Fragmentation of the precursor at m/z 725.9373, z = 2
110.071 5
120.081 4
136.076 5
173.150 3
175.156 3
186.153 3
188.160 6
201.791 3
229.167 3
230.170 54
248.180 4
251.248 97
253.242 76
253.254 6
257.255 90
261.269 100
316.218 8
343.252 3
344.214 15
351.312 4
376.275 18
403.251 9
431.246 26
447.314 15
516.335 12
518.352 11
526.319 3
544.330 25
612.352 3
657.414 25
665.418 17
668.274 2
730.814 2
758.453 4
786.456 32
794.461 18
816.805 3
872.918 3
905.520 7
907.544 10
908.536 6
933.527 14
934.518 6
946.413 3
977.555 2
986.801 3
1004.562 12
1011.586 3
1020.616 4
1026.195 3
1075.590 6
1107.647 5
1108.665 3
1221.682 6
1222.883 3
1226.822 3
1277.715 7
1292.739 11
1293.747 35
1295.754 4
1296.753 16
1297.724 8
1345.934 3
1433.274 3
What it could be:
1. [TMT6plex]-NSLLEFAAK[TMT6plex], probability 0.99
PTMs: a TMT 6/10/11-plex tag on the N-terminus and a TMT 6/10/11-plex tag on K9
Error: +0.2 ppm
Share of listed intensity explained: 37%
Cleavages seen: 8 of 8
Measured neutral mass: 1449.860 Da
Stretches of unproven order: none
Annotated peaks:
m/z 120.081: imm(F)
m/z 230.170: intact tag
m/z 316.218: a1
m/z 344.214: b1
m/z 376.275: y1
m/z 403.251: a2
m/z 431.246: b2
m/z 447.314: y2
m/z 516.335: a3
m/z 518.352: y3
m/z 526.319: b3-H2O
m/z 544.330: b3
m/z 657.414: b4
m/z 665.418: y4
m/z 786.456: b5
m/z 794.461: y5
m/z 907.544: y6
m/z 933.527: b6
m/z 1004.562: b7
m/z 1075.590: b8

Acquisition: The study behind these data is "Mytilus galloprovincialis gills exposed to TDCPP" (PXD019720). Origin (species): Mytilus galloprovincialis. Sample conditions: run type: fraction series; material: gills; mixed conditions: control, solvent control (acetone) and TDCPP 10 µg/L at 7 and 28 days; extract: high pH reversed-phase peptide fraction; fraction: fraction 6. Protease for the digest: trypsin. Instrument: LTQ Orbitrap Elite.